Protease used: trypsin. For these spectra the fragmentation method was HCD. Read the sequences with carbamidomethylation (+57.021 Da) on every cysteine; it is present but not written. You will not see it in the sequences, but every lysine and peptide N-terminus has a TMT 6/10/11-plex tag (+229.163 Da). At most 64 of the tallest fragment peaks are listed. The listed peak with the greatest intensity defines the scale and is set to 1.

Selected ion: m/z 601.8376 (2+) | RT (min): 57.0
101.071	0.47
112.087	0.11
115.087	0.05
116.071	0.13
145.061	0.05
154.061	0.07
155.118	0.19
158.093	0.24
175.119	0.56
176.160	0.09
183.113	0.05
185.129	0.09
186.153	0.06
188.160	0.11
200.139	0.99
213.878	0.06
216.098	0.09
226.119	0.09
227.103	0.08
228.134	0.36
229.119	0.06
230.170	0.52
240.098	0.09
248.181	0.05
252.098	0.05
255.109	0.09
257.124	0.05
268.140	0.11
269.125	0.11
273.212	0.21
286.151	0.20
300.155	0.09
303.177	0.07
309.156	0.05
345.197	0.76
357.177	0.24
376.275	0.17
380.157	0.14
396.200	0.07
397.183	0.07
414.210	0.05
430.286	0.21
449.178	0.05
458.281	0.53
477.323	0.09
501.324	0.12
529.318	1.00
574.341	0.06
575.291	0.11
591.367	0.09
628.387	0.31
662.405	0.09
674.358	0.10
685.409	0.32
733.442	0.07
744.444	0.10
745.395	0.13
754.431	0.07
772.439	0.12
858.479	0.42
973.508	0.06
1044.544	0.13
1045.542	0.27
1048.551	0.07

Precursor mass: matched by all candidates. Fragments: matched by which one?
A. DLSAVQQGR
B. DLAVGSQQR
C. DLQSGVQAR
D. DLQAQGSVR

Answer: B

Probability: 99%
Assignments:
y1 175.12
y2 303.18
y5 575.29
y6 674.36
y7 745.40
y8 858.48
b1 345.20
b2 458.28
b3 529.32
b4 628.39
b5 685.41
b6 772.44
y1-NH3 158.09
y2-NH3 286.15
y3-NH3 414.21
b6-H2O 754.43
a2 430.29
a3 501.32
a6 744.44
internal GS 145.06
internal LA 185.13
internal SQ 216.10
internal AVG 228.13
internal QQ 257.12
imm. Q 101.07
imm. R-NH3 112.09
whole tag 230.17